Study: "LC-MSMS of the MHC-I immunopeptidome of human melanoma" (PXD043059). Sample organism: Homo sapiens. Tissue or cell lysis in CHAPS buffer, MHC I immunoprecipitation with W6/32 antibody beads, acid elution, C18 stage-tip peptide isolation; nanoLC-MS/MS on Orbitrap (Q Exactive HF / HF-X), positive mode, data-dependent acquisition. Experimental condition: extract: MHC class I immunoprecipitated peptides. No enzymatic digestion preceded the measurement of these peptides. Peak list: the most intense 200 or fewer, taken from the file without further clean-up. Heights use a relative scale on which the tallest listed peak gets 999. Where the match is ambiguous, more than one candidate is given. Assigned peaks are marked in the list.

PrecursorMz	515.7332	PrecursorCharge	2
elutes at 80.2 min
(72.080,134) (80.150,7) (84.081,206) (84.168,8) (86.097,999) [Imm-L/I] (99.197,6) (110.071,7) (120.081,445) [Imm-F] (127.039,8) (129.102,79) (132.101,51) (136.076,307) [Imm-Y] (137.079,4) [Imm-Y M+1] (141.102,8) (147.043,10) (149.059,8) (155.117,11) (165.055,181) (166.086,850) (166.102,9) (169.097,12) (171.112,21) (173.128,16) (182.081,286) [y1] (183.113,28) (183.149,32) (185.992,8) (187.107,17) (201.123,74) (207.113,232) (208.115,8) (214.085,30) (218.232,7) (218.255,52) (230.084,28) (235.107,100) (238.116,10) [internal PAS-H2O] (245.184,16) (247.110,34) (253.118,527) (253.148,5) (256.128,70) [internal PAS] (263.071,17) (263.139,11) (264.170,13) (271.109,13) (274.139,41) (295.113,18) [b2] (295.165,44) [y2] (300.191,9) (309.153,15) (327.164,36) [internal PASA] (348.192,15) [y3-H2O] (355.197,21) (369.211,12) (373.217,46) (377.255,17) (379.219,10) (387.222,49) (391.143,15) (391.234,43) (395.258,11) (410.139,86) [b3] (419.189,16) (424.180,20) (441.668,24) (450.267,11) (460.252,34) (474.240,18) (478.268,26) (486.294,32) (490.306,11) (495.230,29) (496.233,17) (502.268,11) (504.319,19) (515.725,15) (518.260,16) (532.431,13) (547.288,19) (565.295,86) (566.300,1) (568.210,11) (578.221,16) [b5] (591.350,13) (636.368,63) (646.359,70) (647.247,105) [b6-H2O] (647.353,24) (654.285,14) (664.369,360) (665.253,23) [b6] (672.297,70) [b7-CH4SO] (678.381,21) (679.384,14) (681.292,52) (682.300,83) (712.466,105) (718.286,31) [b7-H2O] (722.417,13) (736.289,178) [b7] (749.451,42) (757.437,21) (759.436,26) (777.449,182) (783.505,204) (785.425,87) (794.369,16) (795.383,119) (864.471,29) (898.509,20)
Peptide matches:
1. FM[Oxidation]DPASALY (0.99)
Formula: C47H67N9O15S
Error: +4.0 ppm
Bonds covered: 6 of 8
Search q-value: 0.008
From protein: Proteasome subunit beta type-4 (PSMB4, P28070)
Protein positions: 31-39
Species: Homo sapiens
Measured neutral mass: 1029.452 Da
Residues whose order the peaks leave open: F1-M2, P4-A5
Probable second peptide in the scan: KYVSSVLSF/2 at m/z 515.29, with y1 166.09, y2 253.12, b3 391.23, b4 478.27, b5 565.30, b6 664.37, b7 777.45